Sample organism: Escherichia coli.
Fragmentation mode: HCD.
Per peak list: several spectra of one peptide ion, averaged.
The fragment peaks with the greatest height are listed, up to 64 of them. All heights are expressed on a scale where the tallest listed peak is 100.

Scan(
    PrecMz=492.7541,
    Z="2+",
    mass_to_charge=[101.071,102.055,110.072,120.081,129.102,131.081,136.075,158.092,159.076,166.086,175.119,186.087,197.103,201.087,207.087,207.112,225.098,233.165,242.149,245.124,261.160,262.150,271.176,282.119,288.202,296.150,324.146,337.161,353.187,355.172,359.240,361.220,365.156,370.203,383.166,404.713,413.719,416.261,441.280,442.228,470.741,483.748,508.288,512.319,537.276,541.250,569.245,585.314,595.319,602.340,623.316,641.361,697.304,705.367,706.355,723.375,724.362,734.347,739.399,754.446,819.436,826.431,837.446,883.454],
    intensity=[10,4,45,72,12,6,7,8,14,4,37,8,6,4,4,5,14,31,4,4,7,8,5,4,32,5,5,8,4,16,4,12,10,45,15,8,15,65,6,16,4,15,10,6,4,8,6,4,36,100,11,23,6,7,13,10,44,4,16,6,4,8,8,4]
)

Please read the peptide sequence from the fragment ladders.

The precursor at m/z 492.7541, charge 2+, has a neutral mass of 983.494 Da.

y ladder as read from the C-terminus, with water plus a proton (19.018) as the base:
y1 175.119: +156.101 = R
y2 288.202: +113.083 = L/I
y3 359.240: +71.038 = A
y4 416.261: +57.021 = G
y5 602.340: +186.079 = W
y6 739.399: +137.059 = H
y7 826.431: +87.032 = S
y8 883.454: +57.023 = G
Beyond the last y ion, up to the whole peptide (MH+): 101.05 = T

b series (read from the N-terminus; start 1.007, a proton):
b2 159.076: +158.069 = a mass that would fit A + S, or G + T
b4 383.166: +224.090 = a mass that would fit H + S
b5 569.245: +186.079 = W
b(n) 697.304: +128.059 = a mass that would fit Q, or A + G
Subtract the last b ion from the whole peptide (MH+, less water): 269.19 = a mass that would fit L/I + R

TGSHWGAIR matches; calculated mass 983.494 Da. Telling L from I takes more than these masses.

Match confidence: firm
Annotation: 110.072 -> H immonium; 131.081 -> a2; 158.092 -> y1-NH3; 159.076 -> b2; 175.119 -> y1; 197.103 -> int. SH-CO; 207.087 -> int. SH-H2O; 225.098 -> int. SH; 242.149 -> int. GAI; 271.176 -> y2-NH3; 282.119 -> int. GSH; 288.202 -> y2; 296.150 -> int. HW-CO; 324.146 -> int. HW; 355.172 -> a4; 359.240 -> y3; 365.156 -> b4-H2O; 370.203 -> y6(2+); 383.166 -> b4; 404.713 -> y7-H2O(2+); 413.719 -> y7(2+); 416.261 -> y4; 442.228 -> y8(2+); 483.748 -> precursor-H2O(2+); 541.250 -> a5; 569.245 -> b5; 585.314 -> y5-NH3; 602.340 -> y5; 697.304 -> b7; 739.399 -> y6; 826.431 -> y7; 883.454 -> y8